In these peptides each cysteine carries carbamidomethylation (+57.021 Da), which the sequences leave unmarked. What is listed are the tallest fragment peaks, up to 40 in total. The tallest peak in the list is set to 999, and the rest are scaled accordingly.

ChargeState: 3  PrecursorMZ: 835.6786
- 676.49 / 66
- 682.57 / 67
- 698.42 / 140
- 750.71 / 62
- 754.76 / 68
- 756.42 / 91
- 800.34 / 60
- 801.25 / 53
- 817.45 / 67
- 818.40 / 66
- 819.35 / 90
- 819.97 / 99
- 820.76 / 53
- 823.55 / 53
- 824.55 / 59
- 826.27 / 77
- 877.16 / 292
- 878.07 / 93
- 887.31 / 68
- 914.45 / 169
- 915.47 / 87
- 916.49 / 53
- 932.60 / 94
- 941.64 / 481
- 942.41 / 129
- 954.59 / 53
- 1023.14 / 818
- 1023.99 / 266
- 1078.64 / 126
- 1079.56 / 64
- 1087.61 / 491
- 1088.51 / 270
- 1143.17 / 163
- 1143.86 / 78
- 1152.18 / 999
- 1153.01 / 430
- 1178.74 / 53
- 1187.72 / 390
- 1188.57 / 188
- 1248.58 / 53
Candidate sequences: {"MAEEYEDEIEDWYFNHQEK": "99%"}
PTMs: none; Formula: C111H149N25O40S; Monoisotopic mass: 2504.0114 Da; Precursor error: +1.0 ppm; Intensity explained: 59%; Bonds covered: 9 of 18; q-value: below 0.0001; Neutral mass: 2504.014 Da; Residues whose order the peaks leave open: E10-K19
Peak identities: 698.42 [y10^2+]; 754.76 [y11^2+]; 819.35 [y12^2+]; 877.16 [y13^2+]; 932.60 [y14-18^2+]; 941.64 [y14^2+]; 1023.14 [y15^2+]; 1078.64 [y16-18^2+]; 1087.61 [y16^2+]; 1143.17 [y17-18^2+]; 1152.18 [y17^2+]; 1187.72 [y18^2+]; 1248.58 [y9-18]

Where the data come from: Sampled organism(s): Magallana gigas. The sample: material: gill mitochondria; extract: phosphoprotein-enriched mitochondrial proteins. The peptides result from digestion with trypsin. Expect fragment mass errors of up to 0.5 m/z.